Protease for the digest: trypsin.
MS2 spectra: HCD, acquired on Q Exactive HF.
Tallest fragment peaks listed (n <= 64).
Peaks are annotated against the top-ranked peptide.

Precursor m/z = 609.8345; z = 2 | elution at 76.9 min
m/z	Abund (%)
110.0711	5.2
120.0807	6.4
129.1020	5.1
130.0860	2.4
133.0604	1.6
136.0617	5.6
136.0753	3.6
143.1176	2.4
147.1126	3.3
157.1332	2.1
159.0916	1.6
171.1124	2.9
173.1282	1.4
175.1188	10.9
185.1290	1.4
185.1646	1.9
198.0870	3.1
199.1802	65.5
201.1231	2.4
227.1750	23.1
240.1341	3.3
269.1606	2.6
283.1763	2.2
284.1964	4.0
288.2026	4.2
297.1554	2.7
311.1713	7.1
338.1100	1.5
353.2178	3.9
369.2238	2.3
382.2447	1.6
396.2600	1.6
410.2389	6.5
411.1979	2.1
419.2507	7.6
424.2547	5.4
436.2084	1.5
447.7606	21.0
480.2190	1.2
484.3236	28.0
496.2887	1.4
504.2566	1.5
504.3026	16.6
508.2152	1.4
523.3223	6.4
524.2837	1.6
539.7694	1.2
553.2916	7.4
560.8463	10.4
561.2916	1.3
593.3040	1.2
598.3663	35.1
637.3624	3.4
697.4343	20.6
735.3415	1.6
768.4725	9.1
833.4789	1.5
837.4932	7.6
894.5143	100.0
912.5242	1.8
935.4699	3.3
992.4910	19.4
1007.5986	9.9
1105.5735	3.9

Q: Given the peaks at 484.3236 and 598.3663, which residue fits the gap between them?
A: Observed difference: 114.0427. Matching residue: asparagine (N). Residue mass: 114.0429.

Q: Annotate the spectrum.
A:
143.1176 int. LG-CO
171.1124 int. LG
175.1188 y1
199.1802 a2
227.1750 b2
284.1964 b3
288.2026 y2
311.1713 int. VNP
338.1100 int. LGS[+79.9663]
353.2178 b4-H3PO4
410.2389 int. VNPV
419.2507 y8-H3PO4 2+
424.2547 b5-H3PO4
447.7606 y9-H3PO4 2+
484.3236 y4
504.3026 y10-H3PO4 2+
523.3223 b6-H3PO4
553.2916 y10 2+
560.8463 parent-H3PO4 2+
598.3663 y5
637.3624 b7-H3PO4
697.4343 y6
735.3415 b7
768.4725 y7
833.4789 b9-H3PO4
837.4932 y8-H3PO4
894.5143 y9-H3PO4
935.4699 y8
992.4910 y9
1007.5986 y10-H3PO4
1105.5735 y10

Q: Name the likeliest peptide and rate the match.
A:
1. ILGS[+79.9663]AVNPVLR 99%

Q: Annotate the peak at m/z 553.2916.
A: The peak at m/z 553.2916 is y10 2+: the last 10 residues (LGSAVNPVLR), charge 2+.